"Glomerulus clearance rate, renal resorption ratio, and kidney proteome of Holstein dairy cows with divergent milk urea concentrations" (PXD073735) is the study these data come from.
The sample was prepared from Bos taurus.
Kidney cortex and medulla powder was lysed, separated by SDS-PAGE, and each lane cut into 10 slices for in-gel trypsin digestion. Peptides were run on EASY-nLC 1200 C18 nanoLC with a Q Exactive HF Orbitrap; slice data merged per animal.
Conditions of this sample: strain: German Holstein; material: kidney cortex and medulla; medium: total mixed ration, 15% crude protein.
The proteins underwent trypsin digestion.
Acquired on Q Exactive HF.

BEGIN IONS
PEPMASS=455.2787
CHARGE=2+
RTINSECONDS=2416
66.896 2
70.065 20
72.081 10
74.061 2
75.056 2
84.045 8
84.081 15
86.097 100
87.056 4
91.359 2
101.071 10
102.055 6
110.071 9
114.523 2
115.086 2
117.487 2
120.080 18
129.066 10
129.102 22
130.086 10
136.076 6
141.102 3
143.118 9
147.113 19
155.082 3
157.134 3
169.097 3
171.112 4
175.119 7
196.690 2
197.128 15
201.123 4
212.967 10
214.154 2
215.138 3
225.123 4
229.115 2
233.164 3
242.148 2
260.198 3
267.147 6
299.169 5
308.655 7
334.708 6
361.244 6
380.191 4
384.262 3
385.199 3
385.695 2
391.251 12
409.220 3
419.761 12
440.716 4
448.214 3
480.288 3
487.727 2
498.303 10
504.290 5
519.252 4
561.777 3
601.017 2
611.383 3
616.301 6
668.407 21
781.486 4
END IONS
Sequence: AGLGIHTIK
Confidence in the match: 99%
Lower-ranked matches: nothing close
Modifications: none; Calculated mass: 908.5444 Da; Share of listed intensity explained: 64%; Backbone bonds with an ion: 8 of 8; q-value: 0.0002; Termini: one end was not made by the enzyme; Residues the ladder does not order: none
Interpreted peaks: 74.06 = Imm-T | 84.08 = Imm-K-NH3 | 86.10 = Imm-L/I | 101.07 = a2 | 110.07 = Imm-H | 129.07 = b2 | 129.10 = y1-H2O | 130.09 = y1-NH3 | 143.12 = int(GL-CO) | 147.11 = y1 | 171.11 = int(GL) | 197.13 = int(TI-H2O) | 214.15 = a3 | 215.14 = int(TI) | 242.15 = b3 | 260.20 = y2 | 299.17 = b4 | 334.71 = y6++ | 361.24 = y3 | 391.25 = y7++ | 409.22 = int(GIHT) | 419.76 = y8++ | 480.29 = y4-H2O | 498.30 = y4 | 611.38 = y5 | 668.41 = y6 | 781.49 = y7